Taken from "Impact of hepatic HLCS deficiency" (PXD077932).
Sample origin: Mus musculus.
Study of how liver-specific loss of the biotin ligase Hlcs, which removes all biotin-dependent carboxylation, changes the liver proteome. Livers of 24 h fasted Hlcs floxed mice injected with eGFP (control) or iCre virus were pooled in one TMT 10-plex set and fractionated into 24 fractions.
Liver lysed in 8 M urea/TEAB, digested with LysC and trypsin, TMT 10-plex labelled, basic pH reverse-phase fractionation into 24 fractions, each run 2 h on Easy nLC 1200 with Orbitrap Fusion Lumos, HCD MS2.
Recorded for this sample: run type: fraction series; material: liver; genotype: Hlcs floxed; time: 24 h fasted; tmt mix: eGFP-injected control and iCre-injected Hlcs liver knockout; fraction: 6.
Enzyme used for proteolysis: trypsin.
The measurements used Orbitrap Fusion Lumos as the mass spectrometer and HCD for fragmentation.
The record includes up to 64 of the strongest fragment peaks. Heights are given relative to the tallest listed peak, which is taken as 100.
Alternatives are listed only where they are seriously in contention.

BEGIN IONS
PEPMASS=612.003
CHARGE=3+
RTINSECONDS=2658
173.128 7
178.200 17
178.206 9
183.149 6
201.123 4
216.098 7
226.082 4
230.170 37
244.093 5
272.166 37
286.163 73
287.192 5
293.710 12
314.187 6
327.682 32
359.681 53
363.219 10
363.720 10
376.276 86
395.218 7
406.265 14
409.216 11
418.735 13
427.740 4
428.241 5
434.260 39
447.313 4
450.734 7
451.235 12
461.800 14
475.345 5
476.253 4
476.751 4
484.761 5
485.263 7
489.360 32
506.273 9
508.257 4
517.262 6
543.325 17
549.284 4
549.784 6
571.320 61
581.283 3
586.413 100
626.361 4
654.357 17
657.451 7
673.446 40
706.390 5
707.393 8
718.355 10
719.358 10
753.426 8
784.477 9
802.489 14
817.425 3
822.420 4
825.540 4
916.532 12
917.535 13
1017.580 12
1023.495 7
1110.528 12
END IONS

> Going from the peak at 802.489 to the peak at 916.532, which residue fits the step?
Here the gap is 114.043, a match for asparagine (N) with its residue mass of 114.043.

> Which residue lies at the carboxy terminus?
K (lysine).

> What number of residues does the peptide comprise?
Length: 12 residues.

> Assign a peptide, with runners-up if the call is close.
[TMT6plex]-GFHM[Oxidation]VTNESPLK[TMT6plex] (very strong, 99%)

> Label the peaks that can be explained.
y1 (376.276) | y2 (489.360) | y3 (586.413) | y3^2 (293.710) | y4 (673.446) | y5 (802.489) | y6 (916.532) | y7 (1017.580) | b1 (287.192) | b2 (434.260) | b3 (571.320) | b3^2 (286.163) | b4 (718.355) | b4^2 (359.681) | b5 (817.425) | b5^2 (409.216) | b8^2 (581.283) | y5-H2O (784.477) | b4-CH4SO (654.357) | b5-CH4SO (753.426) | b6-H2O^2 (450.734) | a2 (406.265) | a3 (543.325) | internal VT-CO (173.128) | internal VT (201.123) | internal TN (216.098) | internal NE-H2O (226.082) | internal NE (244.093) | whole tag (230.170) | y6 13C (917.535)

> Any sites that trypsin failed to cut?
No missed sites.

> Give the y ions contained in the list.
y1, y2, y3, y4, y5, y6 and y7.

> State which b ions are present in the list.
b1, b2, b3, b4, b5 and b8.